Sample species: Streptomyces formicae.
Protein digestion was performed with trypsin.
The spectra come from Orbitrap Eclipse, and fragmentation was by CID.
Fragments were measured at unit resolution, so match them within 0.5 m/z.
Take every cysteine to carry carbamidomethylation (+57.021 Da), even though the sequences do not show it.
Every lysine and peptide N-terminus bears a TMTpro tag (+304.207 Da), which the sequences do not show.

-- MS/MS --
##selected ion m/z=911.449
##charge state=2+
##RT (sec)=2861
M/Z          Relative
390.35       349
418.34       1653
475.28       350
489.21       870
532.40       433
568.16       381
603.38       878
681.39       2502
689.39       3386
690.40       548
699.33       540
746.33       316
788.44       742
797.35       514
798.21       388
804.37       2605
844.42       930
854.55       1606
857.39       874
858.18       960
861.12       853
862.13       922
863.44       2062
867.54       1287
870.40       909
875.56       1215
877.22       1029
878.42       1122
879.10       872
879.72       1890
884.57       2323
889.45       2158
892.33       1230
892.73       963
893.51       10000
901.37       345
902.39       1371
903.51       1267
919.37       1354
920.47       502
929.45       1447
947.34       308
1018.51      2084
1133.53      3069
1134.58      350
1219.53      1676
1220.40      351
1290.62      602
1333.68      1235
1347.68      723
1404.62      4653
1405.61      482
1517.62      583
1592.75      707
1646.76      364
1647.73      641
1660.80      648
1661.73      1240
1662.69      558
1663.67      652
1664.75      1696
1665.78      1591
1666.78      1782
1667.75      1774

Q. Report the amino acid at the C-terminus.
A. Arginine, written R.

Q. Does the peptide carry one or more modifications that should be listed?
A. The answer is no.

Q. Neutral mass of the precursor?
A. 1820.883 Da, the result of (m/z minus 1.00728) times 2.

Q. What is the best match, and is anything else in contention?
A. LGGAGGADDDAEATAAR 0.99

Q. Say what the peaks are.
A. y5 at 489.21, y7 +AE at 689.39, y8 +D at 804.37, y9 +D at 919.37, y13 at 1219.53, y14 +A at 1290.62, y15 +G at 1347.68, y16 +G at 1404.62, b2 +LG at 475.28, b3 +G at 532.40, b4 +A at 603.38, b7 +GGA at 788.44, b9 +DD at 1018.51, b10 +D at 1133.53, b12 +AE at 1333.68, b16 at 1647.73, y9-H2O at 901.37, b6-H2O at 699.33, a1 at 390.35, b1 or y4 at 418.34, y7 M+1 at 690.40, y9 M+1 at 920.47, b10 M+1 at 1134.58, y13 M+1 at 1220.40, y16 M+1 at 1405.61

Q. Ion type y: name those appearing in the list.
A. y5, y7, y8, y9, y13, y14, y15 and y16.

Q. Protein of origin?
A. Regulatory protein, MerR (KY5_5609, A0A291QGI4), residues 89 to 105.

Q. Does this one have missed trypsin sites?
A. None.

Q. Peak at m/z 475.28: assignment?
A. The peak at m/z 475.28 is the ion b2, which here means the first 2 residues (LG), charge 1+.